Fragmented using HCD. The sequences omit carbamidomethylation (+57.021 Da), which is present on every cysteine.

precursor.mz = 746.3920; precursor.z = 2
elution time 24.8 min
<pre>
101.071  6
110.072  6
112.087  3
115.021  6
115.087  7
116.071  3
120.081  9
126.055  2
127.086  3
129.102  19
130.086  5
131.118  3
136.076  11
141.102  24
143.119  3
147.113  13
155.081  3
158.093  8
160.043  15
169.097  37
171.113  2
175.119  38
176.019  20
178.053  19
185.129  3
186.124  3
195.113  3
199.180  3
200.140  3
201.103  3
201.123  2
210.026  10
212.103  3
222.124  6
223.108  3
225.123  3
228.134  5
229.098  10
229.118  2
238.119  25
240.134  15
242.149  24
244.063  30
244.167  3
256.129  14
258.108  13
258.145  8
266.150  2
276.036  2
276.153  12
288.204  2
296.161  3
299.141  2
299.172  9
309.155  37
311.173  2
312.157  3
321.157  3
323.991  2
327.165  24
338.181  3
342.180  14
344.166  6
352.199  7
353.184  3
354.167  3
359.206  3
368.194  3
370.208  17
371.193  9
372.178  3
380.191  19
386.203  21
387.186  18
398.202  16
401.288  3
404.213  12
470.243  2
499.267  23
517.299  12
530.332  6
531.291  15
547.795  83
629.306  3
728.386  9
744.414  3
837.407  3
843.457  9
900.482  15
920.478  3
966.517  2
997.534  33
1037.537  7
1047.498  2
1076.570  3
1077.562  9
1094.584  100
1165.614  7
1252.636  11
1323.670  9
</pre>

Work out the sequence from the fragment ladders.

The precursor ion (m/z 746.3920, charge 2+) has a neutral mass of 1490.769 Da.

y ions: C-terminus first, starting mass water plus a proton (19.018):
y1 175.119: +156.101 = R
y2 288.204: +113.085 = L/I
y3 401.288: +113.084 = L/I
y4 530.332: +129.044 = E
y? 843.457: +313.125 = an unassigned stretch
y? 900.482: +57.025 = G
y? 997.534: +97.052 = P
y? 1094.584: +97.050 = P
y? 1165.614: +71.030 = A
y? 1252.636: +87.022 = S
y? 1323.670: +71.034 = A
The gap from the last y ion to the whole peptide (MH+) is 168.11, which corresponds to tentatively A + P, order unknown

Beginning at a proton (1.007), read the b ions from the N-terminus:
b2 169.097: +168.090 = tentatively A + P, order unknown
b3 240.134: +71.037 = A
b4 327.165: +87.031 = S
b5 398.202: +71.037 = A

The steps fix [168.090]ASAPPG[313.125]ELLR, where a mass stands for residues that they leave open. L is written for L/I.

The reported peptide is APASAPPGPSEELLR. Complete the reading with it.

AP weighs 168.090, for the gap of 168.090.
PSE weighs 313.127, for the gap of 313.125.
Peptide mass: 1490.773 Da (calculated).

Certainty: firm, 99%
Identified fragments:
mz,ion
112.087,imm R-NH3
127.086,PG-CO internal
141.102,a(2)
155.081,PG internal
158.093,y(1)-NH3
169.097,b(2)
175.119,y(1)
195.113,PP internal
222.124,b(3)-H2O
238.119,PAS-H2O internal
240.134,b(3)
256.129,PAS internal
266.150,APP internal
288.204,y(2)
299.172,a(4)
309.155,b(4)-H2O
327.165,b(4)
353.184,SAPP internal
354.167,EEL-H2O internal
370.208,a(5)
372.178,EEL internal
380.191,b(5)-H2O
398.202,b(5)
401.288,y(3)
499.267,y(9)^2+
530.332,y(4)
547.795,y(10)^2+
728.386,b(9)-H2O
843.457,y(7)
900.482,y(8)
997.534,y(9)
1076.570,y(10)-H2O
1077.562,y(10)-NH3
1094.584,y(10)
1165.614,y(11)
1252.636,y(12)
1323.670,y(13)